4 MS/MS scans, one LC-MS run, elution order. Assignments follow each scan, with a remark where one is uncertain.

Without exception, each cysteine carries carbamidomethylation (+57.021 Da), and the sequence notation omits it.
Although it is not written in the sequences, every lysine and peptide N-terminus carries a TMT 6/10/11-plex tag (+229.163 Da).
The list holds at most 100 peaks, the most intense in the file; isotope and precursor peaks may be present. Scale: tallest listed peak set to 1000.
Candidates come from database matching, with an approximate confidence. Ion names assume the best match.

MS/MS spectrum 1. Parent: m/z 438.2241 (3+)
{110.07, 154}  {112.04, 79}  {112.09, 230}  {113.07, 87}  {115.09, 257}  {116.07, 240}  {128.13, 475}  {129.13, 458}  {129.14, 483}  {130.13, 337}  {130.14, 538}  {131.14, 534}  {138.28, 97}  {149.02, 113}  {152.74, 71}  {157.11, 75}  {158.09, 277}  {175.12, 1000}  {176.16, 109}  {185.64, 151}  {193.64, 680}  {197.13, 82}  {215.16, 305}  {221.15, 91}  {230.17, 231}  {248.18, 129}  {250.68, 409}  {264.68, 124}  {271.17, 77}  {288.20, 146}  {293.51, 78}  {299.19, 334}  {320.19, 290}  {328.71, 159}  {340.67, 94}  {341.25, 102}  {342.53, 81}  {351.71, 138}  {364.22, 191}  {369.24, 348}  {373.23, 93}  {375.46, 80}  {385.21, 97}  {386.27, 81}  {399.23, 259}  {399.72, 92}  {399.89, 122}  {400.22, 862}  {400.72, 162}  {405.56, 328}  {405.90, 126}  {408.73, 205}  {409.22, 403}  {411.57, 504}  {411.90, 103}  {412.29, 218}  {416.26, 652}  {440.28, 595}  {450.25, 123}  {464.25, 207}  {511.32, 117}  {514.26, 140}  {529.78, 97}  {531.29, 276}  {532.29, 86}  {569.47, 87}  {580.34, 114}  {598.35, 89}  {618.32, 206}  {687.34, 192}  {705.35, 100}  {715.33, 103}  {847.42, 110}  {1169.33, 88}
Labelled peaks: 175.12 is y1 | 288.20 is y2 | 416.26 is y3 | 531.29 is y4 | 618.32 is y5 | 386.27 is b1 | 193.64 is b1++ | 264.68 is b3++ | 157.11 is y1-H2O | 158.09 is y1-NH3 | 271.17 is y2-NH3 | 399.23 is y3-NH3 | 514.26 is y4-NH3 | 687.34 is y6-H3PO4 | 440.28 is b2-NH3 | 511.32 is b3-NH3 | 299.19 is b4-H3PO4++ | 400.22 is b6-H3PO4++ | 464.25 is b7-H3PO4++ | 405.56 is precursor-H3PO4+++ | 112.09 is Imm-R-NH3 | 230.17 is whole tag | 128.13 is tag reporter | 129.13 is tag reporter | 129.14 is tag reporter | 130.13 is tag reporter | 130.14 is tag reporter | 131.14 is tag reporter | 400.72 is b6-H3PO4++ 13C | 405.90 is precursor-H3PO4+++ 13C | 532.29 is y4 13C
What it could be:
#1 RAAS[+79.9663]SDQLR (98%)
Chemical formula: C47[13C]4H91N17[15N]O20P
Monoisotopic mass: 1311.6499 Da
From protein: Tight junction protein 2 (TJP2, Q9UDY2)
Order taken from the database: none

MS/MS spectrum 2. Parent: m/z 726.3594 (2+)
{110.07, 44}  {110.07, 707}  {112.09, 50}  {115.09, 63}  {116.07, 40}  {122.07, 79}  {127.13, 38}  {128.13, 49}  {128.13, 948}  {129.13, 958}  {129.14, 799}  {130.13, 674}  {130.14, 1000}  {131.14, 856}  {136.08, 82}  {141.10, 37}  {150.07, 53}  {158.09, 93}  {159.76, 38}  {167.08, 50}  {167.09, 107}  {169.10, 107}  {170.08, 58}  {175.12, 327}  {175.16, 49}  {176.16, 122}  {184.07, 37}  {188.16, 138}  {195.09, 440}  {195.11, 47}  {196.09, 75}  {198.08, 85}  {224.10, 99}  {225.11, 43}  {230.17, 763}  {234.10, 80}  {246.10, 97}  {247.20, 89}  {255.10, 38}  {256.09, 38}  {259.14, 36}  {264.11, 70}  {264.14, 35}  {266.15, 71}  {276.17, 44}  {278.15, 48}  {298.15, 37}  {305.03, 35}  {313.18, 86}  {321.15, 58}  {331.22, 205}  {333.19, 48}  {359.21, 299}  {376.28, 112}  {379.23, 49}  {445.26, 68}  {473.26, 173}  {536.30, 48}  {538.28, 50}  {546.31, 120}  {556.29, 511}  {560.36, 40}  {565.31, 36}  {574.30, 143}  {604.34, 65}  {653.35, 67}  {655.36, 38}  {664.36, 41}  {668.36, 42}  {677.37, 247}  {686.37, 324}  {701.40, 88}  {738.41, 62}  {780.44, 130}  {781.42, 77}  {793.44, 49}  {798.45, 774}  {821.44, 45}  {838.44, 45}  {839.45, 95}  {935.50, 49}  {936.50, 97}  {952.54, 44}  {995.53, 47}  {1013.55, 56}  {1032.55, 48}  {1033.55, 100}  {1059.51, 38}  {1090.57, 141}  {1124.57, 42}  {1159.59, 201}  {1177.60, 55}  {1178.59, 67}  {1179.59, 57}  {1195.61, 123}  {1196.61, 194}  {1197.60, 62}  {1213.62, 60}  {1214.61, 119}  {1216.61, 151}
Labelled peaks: 175.12 is y1 | 276.17 is y2 | 333.19 is y3 | 604.34 is y6 | 701.40 is y7 | 798.45 is y8 | 359.21 is b1 | 473.26 is b2 | 158.09 is y1-NH3 | 259.14 is y2-NH3 | 780.44 is y8-H2O | 781.42 is y8-NH3 | 995.53 is y10-H3PO4 | 556.29 is b3-H3PO4 | 653.35 is b4-H3PO4 | 821.44 is b6-H3PO4 | 331.22 is a1 | 445.26 is a2 | 677.37 is precursor-H3PO4++ | 266.15 is internal PPA | 379.23 is internal PPAL | 112.09 is Imm-R-NH3 | 230.17 is whole tag | 127.13 is tag reporter | 128.13 is tag reporter | 128.13 is tag reporter | 129.13 is tag reporter | 129.14 is tag reporter | 130.13 is tag reporter | 130.14 is tag reporter | 131.14 is tag reporter
What it could be:
#1 ENT[+79.9663]PPALSGTR (98%)
Chemical formula: C55[13C]4H100N16[15N]O23P
Monoisotopic mass: 1450.7020 Da
From protein: Ribonucleoside-diphosphate reductase subunit M2 (RRM2, P31350)
Order taken from the database: A6-S8

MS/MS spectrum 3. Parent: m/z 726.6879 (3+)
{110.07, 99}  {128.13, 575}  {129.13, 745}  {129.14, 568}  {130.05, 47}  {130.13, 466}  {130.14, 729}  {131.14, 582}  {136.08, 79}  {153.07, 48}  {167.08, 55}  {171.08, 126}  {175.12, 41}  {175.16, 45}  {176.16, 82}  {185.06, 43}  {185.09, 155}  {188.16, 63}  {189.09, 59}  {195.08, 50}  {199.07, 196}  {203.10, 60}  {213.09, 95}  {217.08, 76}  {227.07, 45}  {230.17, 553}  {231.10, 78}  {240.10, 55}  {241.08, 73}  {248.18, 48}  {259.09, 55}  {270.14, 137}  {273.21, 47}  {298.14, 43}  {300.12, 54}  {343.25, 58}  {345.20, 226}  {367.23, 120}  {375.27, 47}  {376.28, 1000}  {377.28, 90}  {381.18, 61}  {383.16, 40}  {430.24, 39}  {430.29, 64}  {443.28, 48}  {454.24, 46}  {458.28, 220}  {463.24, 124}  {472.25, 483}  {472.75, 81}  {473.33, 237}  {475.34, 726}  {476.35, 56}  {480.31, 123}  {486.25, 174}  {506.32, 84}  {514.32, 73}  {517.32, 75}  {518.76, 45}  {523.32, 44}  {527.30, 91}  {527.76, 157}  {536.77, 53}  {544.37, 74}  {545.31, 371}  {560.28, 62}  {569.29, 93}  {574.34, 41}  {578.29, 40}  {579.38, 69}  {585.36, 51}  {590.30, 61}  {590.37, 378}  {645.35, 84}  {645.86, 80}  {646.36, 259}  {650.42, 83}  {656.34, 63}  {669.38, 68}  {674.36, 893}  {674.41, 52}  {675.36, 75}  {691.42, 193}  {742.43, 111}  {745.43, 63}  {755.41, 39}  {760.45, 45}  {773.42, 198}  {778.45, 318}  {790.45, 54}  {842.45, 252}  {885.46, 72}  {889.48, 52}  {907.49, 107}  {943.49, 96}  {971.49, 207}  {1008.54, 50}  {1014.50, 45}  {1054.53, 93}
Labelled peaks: 376.28 is y1 | 475.34 is y2 | 590.37 is y3 | 691.42 is y4 | 778.45 is y5 | 907.49 is y6 | 1008.54 is y7 | 345.20 is b1 | 458.28 is b2 | 545.31 is b3 | 674.36 is b4 | 773.42 is b5 | 889.48 is y6-H2O | 527.30 is b3-H2O | 656.34 is b4-H2O | 755.41 is b5-H2O | 842.45 is b6-H3PO4 | 971.49 is b7-H3PO4 | 430.29 is a2 | 517.32 is a3 | 646.36 is a4 | 745.43 is a5 | 171.08 is internal ST-H2O | 185.09 is internal TT-H2O | 189.09 is internal ST | 199.07 is internal SE-H2O | 203.10 is internal TT | 213.09 is internal ET-H2O | 217.08 is internal SE | 231.10 is internal ET | 230.17 is whole tag | 128.13 is tag reporter | 129.13 is tag reporter | 129.14 is tag reporter | 130.13 is tag reporter | 130.14 is tag reporter | 131.14 is tag reporter | 377.28 is y1 13C | 476.35 is y2 13C | 675.36 is b4 13C
What it could be:
#1 DLSEVS[+79.9663]ETTESTDVK (98%)
Chemical formula: C82[13C]8H151N18[15N]2O39P
Monoisotopic mass: 2177.0394 Da
From protein: N-alpha-acetyltransferase 10 (NAA10, P41227)
Order taken from the database: S6-T8

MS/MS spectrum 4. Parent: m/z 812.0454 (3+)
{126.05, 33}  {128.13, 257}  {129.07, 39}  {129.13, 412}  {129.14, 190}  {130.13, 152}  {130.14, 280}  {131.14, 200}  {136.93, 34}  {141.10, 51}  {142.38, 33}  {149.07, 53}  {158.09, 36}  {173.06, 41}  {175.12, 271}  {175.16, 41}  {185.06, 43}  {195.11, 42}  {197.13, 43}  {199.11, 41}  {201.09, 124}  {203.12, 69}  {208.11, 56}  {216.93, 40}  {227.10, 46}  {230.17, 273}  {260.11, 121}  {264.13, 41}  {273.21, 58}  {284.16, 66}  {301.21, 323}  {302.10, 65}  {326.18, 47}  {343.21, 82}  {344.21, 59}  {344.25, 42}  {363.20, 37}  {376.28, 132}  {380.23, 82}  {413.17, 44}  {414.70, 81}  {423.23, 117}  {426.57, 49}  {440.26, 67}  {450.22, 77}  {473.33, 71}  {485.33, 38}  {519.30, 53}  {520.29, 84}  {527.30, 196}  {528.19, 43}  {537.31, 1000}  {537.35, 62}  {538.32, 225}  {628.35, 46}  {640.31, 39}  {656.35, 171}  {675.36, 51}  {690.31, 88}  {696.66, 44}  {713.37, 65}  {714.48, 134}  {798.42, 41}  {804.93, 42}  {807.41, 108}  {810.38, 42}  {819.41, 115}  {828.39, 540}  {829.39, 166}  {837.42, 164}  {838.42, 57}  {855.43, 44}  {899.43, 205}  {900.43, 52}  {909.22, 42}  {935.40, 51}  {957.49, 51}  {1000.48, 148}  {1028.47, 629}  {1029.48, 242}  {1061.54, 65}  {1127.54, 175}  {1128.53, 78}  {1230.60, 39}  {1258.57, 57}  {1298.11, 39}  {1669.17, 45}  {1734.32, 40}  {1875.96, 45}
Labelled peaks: 175.12 is y1 | 343.21 is y3 | 440.26 is y4 | 537.31 is y5 | 935.40 is y9 | 301.21 is b1 | 527.30 is b3 | 656.35 is b4 | 713.37 is b5 | 828.39 is b6 | 899.43 is b7 | 1028.47 is b8 | 1127.54 is b9 | 1258.57 is b10 | 158.09 is y1-NH3 | 326.18 is y3-NH3 | 423.23 is y4-NH3 | 520.29 is y5-NH3 | 837.42 is y9-H3PO4 | 810.38 is b6-H2O | 273.21 is a1 | 1000.48 is a8 | 173.06 is internal GD | 195.11 is internal PP | 199.11 is internal PE-CO | 201.09 is internal AE | 227.10 is internal PE | 260.11 is internal MQ | 302.10 is internal EGD | 363.20 is internal PPPA | 413.17 is internal PEEG | 528.19 is internal PEEGD | 230.17 is whole tag | 128.13 is tag reporter | 129.13 is tag reporter | 129.14 is tag reporter | 130.13 is tag reporter | 130.14 is tag reporter | 131.14 is tag reporter | 538.32 is y5 13C | 829.39 is b6 13C | 838.42 is y9-H3PO4 13C | 900.43 is b7 13C | 1029.48 is b8 13C
What it could be:
#1 APEEGDAEVMQLGSSS[+79.9663]PPPAR (70%)
#2 APEEGDAEVMQLGSS[+79.9663]SPPPAR (20%)
#3 APEEGDAEVMQLGS[+79.9663]SSPPPAR (10%)
From protein: PWWP domain-containing protein 2B (PWWP2B, Q6NUJ5)

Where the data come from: In terms of species, the sample is from Homo sapiens. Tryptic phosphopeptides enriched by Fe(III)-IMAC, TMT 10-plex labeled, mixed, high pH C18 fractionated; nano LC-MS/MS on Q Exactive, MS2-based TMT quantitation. Conditions of this sample: material: biliary tract cancer cells; strain: KKU-100; time: 30 min; extract: Fe(III)-IMAC phosphopeptide enrichment. For digestion, trypsin was used. MS instrument: Q Exactive.